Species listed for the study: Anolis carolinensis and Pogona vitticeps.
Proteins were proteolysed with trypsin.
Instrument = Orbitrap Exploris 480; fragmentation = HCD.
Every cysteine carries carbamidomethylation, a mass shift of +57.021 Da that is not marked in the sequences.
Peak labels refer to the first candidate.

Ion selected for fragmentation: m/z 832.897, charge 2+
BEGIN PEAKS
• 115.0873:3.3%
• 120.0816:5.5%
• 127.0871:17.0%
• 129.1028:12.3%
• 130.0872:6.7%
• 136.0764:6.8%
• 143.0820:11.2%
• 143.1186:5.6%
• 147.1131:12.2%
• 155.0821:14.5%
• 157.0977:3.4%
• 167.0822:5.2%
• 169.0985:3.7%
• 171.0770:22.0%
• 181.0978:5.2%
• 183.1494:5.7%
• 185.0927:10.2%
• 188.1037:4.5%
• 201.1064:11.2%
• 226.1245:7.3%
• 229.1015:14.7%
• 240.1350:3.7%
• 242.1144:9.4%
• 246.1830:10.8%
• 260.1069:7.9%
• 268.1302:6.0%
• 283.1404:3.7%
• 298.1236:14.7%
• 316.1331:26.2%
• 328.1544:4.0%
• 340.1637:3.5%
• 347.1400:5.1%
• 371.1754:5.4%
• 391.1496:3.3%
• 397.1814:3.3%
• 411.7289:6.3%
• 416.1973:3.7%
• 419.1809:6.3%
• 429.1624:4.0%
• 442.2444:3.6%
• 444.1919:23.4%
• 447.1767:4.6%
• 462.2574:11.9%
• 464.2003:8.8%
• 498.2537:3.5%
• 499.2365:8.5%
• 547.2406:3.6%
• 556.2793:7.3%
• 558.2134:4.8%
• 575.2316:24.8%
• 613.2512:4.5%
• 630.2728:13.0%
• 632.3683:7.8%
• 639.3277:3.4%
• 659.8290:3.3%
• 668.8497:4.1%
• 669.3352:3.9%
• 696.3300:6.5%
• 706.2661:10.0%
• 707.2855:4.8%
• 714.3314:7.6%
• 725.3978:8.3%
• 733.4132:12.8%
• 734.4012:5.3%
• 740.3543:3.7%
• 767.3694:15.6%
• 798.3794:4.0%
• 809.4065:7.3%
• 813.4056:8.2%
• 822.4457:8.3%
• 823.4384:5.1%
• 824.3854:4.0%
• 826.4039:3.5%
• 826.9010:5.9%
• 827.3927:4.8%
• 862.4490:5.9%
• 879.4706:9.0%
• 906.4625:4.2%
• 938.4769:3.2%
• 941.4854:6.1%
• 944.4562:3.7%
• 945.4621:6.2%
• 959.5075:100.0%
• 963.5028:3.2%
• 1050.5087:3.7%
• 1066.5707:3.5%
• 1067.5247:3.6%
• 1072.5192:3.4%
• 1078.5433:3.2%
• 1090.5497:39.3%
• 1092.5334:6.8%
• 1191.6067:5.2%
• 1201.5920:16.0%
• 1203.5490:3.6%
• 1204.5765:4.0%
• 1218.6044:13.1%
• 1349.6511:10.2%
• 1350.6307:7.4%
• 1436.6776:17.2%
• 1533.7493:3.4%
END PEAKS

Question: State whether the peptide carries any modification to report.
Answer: None to report.

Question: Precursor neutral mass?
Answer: 1663.779 Da, obtained as 2 × (m/z − 1.00728).

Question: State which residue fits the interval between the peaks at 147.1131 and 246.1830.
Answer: gap=99.0699; residue=valine (V); residue mass=99.0684

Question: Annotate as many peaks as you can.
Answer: 147.1131 -> y1 | 246.1830 -> y2 | 462.2574 -> y4 | 632.3683 -> y6 | 733.4132 -> y7 | 862.4490 -> y8 | 959.5075 -> y9 | 1090.5497 -> y10 | 1218.6044 -> y11 | 1349.6511 -> y12 | 1436.6776 -> y13 | 1533.7493 -> y14 | 767.3694 -> y14++ | 229.1015 -> b2 | 316.1331 -> b3 | 447.1767 -> b4 | 575.2316 -> b5 | 706.2661 -> b6 | 129.1028 -> y1-H2O | 130.0872 -> y1-NH3 | 941.4854 -> y9-H2O | 1201.5920 -> y11-NH3 | 298.1236 -> b3-H2O | 429.1624 -> b4-H2O | 558.2134 -> b5-NH3 | 201.1064 -> a2 | 419.1809 -> a4 | 547.2406 -> a5 | 824.3854 -> parent-NH3++ | 157.0977 -> int PS-CO | 167.0822 -> int PS-H2O | 185.0927 -> int PS | 260.1069 -> int MQ | 347.1400 -> int SMQ | 391.1496 -> int MQM | 444.1919 -> int PSMQ | 498.2537 -> int PETGL

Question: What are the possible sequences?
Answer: MPSMQMPETGLSEVK
Certainty: 0.99

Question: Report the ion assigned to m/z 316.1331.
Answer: m/z 316.1331: b3, the first 3 residues (MPS), charge 1+.

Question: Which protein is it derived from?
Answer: Heat shock protein beta-6 (HSPB6, A0A6J0VBQ9, Pogona vitticeps), residues 54 to 68.